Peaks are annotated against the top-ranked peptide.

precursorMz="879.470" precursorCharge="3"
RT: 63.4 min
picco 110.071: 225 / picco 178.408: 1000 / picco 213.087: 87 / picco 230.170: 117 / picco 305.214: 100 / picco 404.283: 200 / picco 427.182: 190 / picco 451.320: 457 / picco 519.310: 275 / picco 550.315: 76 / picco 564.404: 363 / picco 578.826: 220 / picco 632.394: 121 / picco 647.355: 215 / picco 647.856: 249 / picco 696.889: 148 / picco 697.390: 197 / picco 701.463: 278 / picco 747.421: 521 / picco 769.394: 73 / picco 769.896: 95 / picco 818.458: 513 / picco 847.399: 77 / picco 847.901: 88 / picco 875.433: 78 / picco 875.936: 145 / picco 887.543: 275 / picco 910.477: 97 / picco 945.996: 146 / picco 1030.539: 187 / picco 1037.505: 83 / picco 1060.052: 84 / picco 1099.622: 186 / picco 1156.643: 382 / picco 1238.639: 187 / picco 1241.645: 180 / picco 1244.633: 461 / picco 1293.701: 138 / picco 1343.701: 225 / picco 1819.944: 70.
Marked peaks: 451.320 (y(1) +K[+304.2071]), 564.404 (y(2) +L), 701.463 (y(3) +H), 887.543 (y(4) +W), 1099.622 (y(6) +PD), 550.315 (y(6)²⁺), 1156.643 (y(7) +G), 578.826 (y(7)²⁺), 1293.701 (y(8) +H), 647.355 (y(8)²⁺), 696.889 (y(9)²⁺ +V), 404.283 (b(1) +[+304.2071]-V), 519.310 (b(2) +D), 632.394 (b(3) +I), 747.421 (b(4) +D), 818.458 (b(5) +A), 1030.539 (b(7) +PD), 1244.633 (b(9) +VD), 1343.701 (b(10) +V), 769.394 (b(12)²⁺ +HG), 875.433 (b(14)²⁺ +PD), 213.087 (internal PD), 427.182 (internal PDVD), 110.071 (imm(H)), 305.214 (intact tag), 647.856 (y(8)²⁺ isotope), 697.390 (y(9)²⁺ isotope), 769.896 (b(12)²⁺ isotope), 875.936 (b(14)²⁺ isotope)
Peptide: [+304.2071]-VDIDAPDVDVHGPDWHLK[+304.2071]
Conf.: high
Modifications: a TMTpro tag on the N-terminus and a TMTpro tag on K18
Formula: C107[13C]14H184N26[15N]4O35
Theoretical neutral mass: 2635.3891 Da
Intensity explained: 76%
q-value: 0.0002
Order taken from the database: P6-D7, V8-D9, P13-D14

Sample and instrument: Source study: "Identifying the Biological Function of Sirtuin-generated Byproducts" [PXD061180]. The sample analysed here came from Homo sapiens. Recorded for this sample: strain: HCT116; material: cell lysate; extract: soluble fraction after 48-58 °C heat gradient; multiplexed treatments: water control, O-acetyl-ADP-ribose, ADP-ribose, nicotinamide, NAD, AMP (1 mM each). Protease used: trypsin. MS instrument: Orbitrap Fusion Lumos | fragmentation: HCD.